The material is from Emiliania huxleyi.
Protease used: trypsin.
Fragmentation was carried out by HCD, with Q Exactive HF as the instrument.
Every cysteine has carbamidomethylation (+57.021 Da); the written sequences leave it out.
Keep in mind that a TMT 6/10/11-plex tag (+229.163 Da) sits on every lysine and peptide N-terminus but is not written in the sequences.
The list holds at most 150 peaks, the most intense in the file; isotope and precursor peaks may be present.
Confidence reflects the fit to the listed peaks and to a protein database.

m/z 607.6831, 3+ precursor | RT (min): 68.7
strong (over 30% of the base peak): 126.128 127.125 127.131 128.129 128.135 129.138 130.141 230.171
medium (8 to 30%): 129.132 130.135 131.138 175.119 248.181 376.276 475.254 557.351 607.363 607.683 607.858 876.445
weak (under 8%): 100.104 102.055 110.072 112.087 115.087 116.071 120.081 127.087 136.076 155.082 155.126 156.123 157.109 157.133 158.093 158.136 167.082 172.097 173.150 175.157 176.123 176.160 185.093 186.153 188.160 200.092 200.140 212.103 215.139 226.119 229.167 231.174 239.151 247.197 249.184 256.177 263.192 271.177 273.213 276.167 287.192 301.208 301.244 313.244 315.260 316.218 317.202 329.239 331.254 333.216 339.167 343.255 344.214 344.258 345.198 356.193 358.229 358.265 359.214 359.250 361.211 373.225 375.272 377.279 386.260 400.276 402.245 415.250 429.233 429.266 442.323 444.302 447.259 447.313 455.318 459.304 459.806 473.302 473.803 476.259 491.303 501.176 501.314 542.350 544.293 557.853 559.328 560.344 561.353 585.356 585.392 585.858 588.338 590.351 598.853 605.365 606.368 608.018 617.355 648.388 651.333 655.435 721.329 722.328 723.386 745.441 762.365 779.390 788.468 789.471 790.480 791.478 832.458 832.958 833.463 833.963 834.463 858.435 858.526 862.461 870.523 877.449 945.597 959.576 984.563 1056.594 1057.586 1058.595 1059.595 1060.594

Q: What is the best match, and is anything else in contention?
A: MNIKPQCDK
Match confidence: 0.99

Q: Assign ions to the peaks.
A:
376.276: y1
491.303: y2
651.333: y3
779.390: y4
876.445: y5
617.355: y6(2+)
361.211: b1
475.254: b2
588.338: b3
945.597: b4
473.302: b4(2+)
723.386: b8(2+)
358.265: y1-18
359.250: y1-17
762.365: y4-17
858.435: y5-18
333.216: a1
447.259: a2
560.344: a3
607.683: precursor(3+)
501.176: int. PQCD
585.392: int. NIK
230.171: cleaved tag
126.128: tag reporter
127.125: tag reporter
127.131: tag reporter
128.129: tag reporter
128.135: tag reporter
129.132: tag reporter
129.138: tag reporter
130.135: tag reporter
130.141: tag reporter
131.138: tag reporter
231.174: cleaved tag iso1
377.279: y1 iso1
473.803: b4(2+) iso1
476.259: b2 iso1
608.018: precursor(3+) iso1
877.449: y5 iso1

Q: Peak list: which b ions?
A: b1, b2, b3, b4 and b8.